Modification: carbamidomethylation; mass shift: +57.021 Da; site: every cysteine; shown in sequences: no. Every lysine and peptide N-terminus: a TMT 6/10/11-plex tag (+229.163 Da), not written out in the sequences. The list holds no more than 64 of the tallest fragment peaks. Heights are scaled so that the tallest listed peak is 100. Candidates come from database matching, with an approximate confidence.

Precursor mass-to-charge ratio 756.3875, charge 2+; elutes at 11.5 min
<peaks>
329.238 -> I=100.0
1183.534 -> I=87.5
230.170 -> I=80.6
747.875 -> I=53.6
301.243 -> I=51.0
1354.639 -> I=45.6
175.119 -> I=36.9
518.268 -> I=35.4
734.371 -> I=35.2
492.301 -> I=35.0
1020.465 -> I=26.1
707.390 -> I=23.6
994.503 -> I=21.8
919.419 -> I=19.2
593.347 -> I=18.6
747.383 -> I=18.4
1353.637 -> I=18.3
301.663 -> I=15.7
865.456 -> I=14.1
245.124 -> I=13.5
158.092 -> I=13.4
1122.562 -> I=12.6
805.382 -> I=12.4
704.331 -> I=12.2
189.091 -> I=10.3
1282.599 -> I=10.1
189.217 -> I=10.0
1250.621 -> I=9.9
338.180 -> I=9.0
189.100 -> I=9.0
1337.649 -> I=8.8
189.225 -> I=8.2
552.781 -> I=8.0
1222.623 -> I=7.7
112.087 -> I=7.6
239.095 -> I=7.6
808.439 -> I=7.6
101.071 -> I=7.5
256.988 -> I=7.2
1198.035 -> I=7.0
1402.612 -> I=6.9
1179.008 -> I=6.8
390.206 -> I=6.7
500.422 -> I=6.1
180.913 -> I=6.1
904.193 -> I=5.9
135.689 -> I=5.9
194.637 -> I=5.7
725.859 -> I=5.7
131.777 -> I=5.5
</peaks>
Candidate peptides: {"VYTNTGEQQSR": "99%"}
Chemical formula: C60[13C]4H103N18[15N]O23
Theoretical neutral mass: 1510.7579 Da
Order not fixed by the main ion series: none
Assigned peaks:
  101.071 immonium Q
  112.087 immonium R-NH3
  158.092 y1-NH3
  175.119 y1
  230.170 intact tag
  245.124 y2-NH3
  301.243 a1
  329.238 b1
  390.206 y3
  492.301 b2
  518.268 y4
  593.347 b3
  704.331 y6
  707.390 b4
  747.383 parent-H2O²⁺
  747.875 parent-NH3²⁺
  805.382 y7
  808.439 b5
  865.456 b6
  919.419 y8
  994.503 b7
  1020.465 y9
  1122.562 b8
  1183.534 y10
  1222.623 a9
  1250.621 b9
  1337.649 b10

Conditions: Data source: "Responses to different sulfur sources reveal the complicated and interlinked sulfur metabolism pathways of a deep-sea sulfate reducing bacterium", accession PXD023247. The material is from Oceanidesulfovibrio marinus. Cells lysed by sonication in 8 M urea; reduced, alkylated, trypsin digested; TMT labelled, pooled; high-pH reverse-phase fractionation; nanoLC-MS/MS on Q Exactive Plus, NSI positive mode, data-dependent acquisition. Protease: trypsin. Acquisition details: instrument Q Exactive Plus, fragmentation HCD.